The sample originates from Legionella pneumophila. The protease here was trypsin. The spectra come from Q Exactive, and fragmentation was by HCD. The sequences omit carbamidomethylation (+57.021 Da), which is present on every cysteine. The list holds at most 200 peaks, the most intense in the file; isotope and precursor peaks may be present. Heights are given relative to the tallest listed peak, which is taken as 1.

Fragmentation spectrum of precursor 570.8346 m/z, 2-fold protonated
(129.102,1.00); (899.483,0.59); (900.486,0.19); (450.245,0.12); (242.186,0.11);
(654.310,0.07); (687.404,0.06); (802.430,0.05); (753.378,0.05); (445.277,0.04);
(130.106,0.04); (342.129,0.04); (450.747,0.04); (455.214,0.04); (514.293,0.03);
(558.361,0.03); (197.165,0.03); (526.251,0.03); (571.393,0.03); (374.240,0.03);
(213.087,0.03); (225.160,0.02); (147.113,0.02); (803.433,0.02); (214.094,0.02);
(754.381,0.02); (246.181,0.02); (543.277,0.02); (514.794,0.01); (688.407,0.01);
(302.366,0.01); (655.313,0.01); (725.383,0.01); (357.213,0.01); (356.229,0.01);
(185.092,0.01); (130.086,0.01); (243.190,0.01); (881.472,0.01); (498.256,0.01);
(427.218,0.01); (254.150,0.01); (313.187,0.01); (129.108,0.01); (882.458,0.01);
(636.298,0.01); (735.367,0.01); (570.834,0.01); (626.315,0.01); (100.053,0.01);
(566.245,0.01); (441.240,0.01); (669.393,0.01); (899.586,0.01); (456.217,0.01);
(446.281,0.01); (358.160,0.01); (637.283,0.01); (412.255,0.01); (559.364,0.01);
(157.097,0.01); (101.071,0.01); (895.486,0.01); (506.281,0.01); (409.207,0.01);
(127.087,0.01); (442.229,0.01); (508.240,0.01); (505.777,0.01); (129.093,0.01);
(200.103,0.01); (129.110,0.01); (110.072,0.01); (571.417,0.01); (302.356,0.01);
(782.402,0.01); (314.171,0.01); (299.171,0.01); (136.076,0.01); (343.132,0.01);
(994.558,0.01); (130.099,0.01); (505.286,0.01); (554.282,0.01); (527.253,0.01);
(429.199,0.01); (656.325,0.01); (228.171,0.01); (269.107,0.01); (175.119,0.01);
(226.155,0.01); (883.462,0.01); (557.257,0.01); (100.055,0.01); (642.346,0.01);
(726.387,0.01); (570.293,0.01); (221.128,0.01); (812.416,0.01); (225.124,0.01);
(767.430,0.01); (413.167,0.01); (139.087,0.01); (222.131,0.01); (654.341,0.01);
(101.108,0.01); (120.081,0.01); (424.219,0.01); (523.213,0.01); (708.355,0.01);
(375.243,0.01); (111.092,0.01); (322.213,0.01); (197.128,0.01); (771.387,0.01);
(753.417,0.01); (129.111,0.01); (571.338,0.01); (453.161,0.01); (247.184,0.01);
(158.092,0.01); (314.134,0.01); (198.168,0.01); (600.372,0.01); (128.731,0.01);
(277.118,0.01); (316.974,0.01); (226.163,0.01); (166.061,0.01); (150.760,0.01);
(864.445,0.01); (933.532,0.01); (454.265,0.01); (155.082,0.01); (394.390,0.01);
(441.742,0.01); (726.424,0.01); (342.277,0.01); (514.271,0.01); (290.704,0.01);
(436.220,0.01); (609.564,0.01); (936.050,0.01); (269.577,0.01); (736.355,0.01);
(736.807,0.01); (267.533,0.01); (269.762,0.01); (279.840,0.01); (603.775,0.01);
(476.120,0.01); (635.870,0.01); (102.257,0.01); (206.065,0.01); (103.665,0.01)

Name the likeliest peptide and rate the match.
LKPDELAQVK (prob. 0.99)

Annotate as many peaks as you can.
  147.113 y(1)
  246.181 y(2)
  374.240 y(3)
  445.277 y(4)
  558.361 y(5)
  687.404 y(6)
  802.430 y(7)
  899.483 y(8)
  450.245 y(8)²⁺
  514.293 y(9)²⁺
  242.186 b(2)
  454.265 b(4)
  767.430 b(7)
  895.486 b(8)
  994.558 b(9)
  129.102 y(1)-H2O
  130.086 y(1)-NH3
  228.171 y(2)-H2O
  356.229 y(3)-H2O
  357.213 y(3)-NH3
  669.393 y(6)-H2O
  881.472 y(8)-H2O
  882.458 y(8)-NH3
  441.240 y(8)-H2O²⁺
  505.286 y(9)-H2O²⁺
  505.777 y(9)-NH3²⁺
  225.160 b(2)-NH3
  322.213 b(3)-NH3
  570.834 precursor²⁺
  185.092 internal-PD-CO
  200.103 internal-AQ
  213.087 internal-PD
  226.155 internal-KP
  299.171 internal-AQV
  313.187 internal-LAQ
  314.171 internal-ELA
  342.129 internal-PDE
  358.160 internal-DEL
  412.255 internal-LAQV
  429.199 internal-DELA
  442.229 internal-ELAQ
  455.214 internal-PDEL
  526.251 internal-PDELA
  654.310 internal-PDELAQ
  101.071 Q immonium
  101.108 K immonium
  226.163 b(2)-NH3+i
  243.190 b(2)+i
  247.184 y(2)+i
  343.132 internal-PDE+i
  375.243 y(3)+i
  441.742 y(8)-H2O²⁺+i
  446.281 y(4)+i
  450.747 y(8)²⁺+i
  456.217 internal-PDEL+i
  514.794 y(9)²⁺+i
  527.253 internal-PDELA+i
  559.364 y(5)+i
  571.338 precursor²⁺+i
  655.313 internal-PDELAQ+i
  688.407 y(6)+i
  803.433 y(7)+i
  883.462 y(8)-NH3+i
  900.486 y(8)+i

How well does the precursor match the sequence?
With a calculated m/z of 570.8348, the error comes to -0.3 ppm.

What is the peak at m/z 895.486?
The ion observed at m/z 895.486 is b(8). It represents the first 8 residues (LKPDELAQ), charge 1+.

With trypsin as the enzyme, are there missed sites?
None present.

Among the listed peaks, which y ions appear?
y1, y2, y3, y4, y5, y6, y7, y8 and y9.